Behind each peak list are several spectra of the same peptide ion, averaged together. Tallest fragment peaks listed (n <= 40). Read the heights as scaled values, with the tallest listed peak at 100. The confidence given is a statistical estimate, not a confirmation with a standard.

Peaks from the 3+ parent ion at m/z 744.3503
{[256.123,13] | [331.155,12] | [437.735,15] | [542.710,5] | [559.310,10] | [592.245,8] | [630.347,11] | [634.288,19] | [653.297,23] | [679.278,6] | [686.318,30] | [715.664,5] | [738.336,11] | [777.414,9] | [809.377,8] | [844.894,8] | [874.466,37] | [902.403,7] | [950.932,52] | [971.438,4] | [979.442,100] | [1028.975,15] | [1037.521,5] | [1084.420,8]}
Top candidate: SSVGPDAQEDHAYPFAGAANVK, 99%
Mods: none
Monoisotopic mass: 2230.0291 Da
Order not shown by the fragments: Q8-A12, G17-K22
Annotated peaks:
- 559.310: y6
- 630.347: y7
- 777.414: y8
- 874.466: y9
- 437.735: y9(2+)
- 1037.521: y10
- 809.377: y15(2+)
- 844.894: y16(2+)
- 902.403: y17(2+)
- 950.932: y18(2+)
- 979.442: y19(2+)
- 653.297: y19(3+)
- 1028.975: y20(2+)
- 686.318: y20(3+)
- 331.155: b4
- 679.278: b13(2+)
- 256.123: b3-18
- 738.336: prec-18(3+)

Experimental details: Species: Zea mays. Tandem mass spectra were obtained by CID.